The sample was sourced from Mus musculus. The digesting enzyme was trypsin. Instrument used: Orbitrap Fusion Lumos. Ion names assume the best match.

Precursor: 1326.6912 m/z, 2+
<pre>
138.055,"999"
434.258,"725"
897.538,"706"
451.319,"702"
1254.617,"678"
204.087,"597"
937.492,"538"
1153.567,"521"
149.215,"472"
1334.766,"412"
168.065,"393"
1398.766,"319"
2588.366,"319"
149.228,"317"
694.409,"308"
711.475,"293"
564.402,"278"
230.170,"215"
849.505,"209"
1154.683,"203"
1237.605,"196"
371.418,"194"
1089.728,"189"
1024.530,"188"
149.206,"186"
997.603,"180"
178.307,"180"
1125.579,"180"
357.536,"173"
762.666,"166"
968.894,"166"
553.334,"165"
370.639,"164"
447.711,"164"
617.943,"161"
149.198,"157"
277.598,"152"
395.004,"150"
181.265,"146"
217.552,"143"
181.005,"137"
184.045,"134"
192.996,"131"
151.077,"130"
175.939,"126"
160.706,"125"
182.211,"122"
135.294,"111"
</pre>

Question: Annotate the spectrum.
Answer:
- y1+, 451.319
- y2+, 564.402
- y3+, 711.475
- y5+, 897.538
- y8+, 1154.683
- y10+, 1398.766
- b1+, 434.258
- b3+, 694.409
- b5+, 937.492
- b6+, 1024.530
- b7+, 1153.567
- b8+, 1254.617
- y10-CH4SO+, 1334.766
- b8-NH3+, 1237.605
- a2+, 553.334
- a7+, 1125.579

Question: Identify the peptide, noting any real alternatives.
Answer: [TMTpro]-EFLNESETPM[Oxidation]ASVGEFLK[TMTpro]
Est. probability: 0.99